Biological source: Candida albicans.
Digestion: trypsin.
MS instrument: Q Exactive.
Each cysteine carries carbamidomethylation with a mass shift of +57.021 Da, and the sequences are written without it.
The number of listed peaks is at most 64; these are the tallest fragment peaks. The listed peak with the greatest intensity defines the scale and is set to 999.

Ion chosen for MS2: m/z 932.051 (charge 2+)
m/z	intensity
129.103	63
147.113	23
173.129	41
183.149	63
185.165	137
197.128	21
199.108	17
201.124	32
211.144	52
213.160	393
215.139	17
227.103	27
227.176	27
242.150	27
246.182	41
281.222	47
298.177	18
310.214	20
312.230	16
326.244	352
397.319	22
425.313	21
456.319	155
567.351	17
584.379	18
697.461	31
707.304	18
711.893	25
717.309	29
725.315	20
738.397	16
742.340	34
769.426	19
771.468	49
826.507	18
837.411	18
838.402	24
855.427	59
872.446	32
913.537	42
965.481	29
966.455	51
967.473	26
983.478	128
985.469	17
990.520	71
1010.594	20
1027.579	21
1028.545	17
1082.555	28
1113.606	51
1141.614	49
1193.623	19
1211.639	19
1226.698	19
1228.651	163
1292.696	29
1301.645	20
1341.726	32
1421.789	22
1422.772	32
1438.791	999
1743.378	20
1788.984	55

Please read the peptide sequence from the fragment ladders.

With a charge of 2+, the precursor at m/z 932.051 amounts to 1862.087 Da as a neutral molecule.

y ladder, starting at 19.018 for water plus a proton, read from the C-terminus:
y1 147.113: +128.095 = K
y2 246.182: +99.069 = V
y4 456.319: +210.137 = a gap that could be L/I + P
y5 584.379: +128.060 = Q
y6 697.461: +113.082 = L/I
y7 826.507: +129.046 = E
y8 913.537: +87.030 = S
y9 1027.579: +114.042 = N
y10 1141.614: +114.035 = N
y11 1228.651: +87.037 = S
y12 1341.726: +113.075 = L/I
y13 1438.791: +97.065 = P
From the final y ion to the whole peptide (MH+): 424.30 = an unresolved gap

b-ion ladder, read starting at the N-terminus, from a single proton (1.007):
b2 213.160: +212.153 = a gap that could be L/I + V
b3 326.244: +113.084 = L/I
b4 425.313: +99.069 = V

Sequence with mass gaps: {212.153}LVPLSNNSELQ{210.137}VK. Mass does not tell L from I, so L stands for either.

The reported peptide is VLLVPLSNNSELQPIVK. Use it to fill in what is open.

The gap of 212.153 is VL, calculated 212.152.
The gap of 210.137 is PI, calculated 210.137.
Whole peptide: calculated 1862.088 Da, measured 1862.087.

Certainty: very high, 99%
Fragment assignments: 147.113 (y(1)) | 246.182 (y(2)) | 456.319 (y(4)) | 584.379 (y(5)) | 697.461 (y(6)) | 826.507 (y(7)) | 913.537 (y(8)) | 1027.579 (y(9)) | 1141.614 (y(10)) | 1228.651 (y(11)) | 1341.726 (y(12)) | 1438.791 (y(13)) | 769.426 (y(14)++) | 213.160 (b(2)) | 326.244 (b(3)) | 425.313 (b(4)) | 129.103 (y(1)-H2O) | 567.351 (y(5)-NH3) | 1211.639 (y(11)-NH3) | 185.165 (a(2)) | 397.319 (a(4)) | 173.129 (LS-CO internal) | 183.149 (PL-CO internal) | 197.128 (VP internal) | 201.124 (LS internal) | 211.144 (PL internal) | 227.176 (LL internal) | 242.150 (LQ internal) | 298.177 (PLS internal) | 310.214 (LVP internal)